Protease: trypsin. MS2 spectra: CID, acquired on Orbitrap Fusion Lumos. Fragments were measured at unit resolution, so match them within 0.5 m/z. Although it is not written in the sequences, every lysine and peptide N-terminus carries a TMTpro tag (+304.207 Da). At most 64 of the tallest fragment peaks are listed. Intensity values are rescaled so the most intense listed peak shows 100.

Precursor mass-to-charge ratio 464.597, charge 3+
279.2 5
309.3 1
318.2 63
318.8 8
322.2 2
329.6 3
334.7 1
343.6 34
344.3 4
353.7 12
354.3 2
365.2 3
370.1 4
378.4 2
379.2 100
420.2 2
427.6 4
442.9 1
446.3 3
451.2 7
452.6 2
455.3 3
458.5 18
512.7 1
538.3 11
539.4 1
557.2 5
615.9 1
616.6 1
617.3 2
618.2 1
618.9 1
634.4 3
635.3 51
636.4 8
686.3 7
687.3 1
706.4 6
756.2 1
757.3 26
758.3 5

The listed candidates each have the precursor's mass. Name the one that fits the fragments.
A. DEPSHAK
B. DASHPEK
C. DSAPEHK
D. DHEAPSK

Best fit: D
How many b and y ions match? 2 for A, 2 for B, 3 for C and 14 for D.

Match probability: 99%
Assignments:
451.2 → y1
538.3 → y2
635.3 → y3
318.2 → y3++
706.4 → y4
353.7 → y4++
420.2 → b1
557.2 → b2
279.2 → b2++
686.3 → b3
343.6 → b3++
757.3 → b4
379.2 → b4++
427.6 → b5++
617.3 → y3-H2O
370.1 → b4-H2O++
458.5 → precursor-H2O+++
539.4 → y2 isotope
636.4 → y3 isotope
687.3 → b3 isotope
758.3 → b4 isotope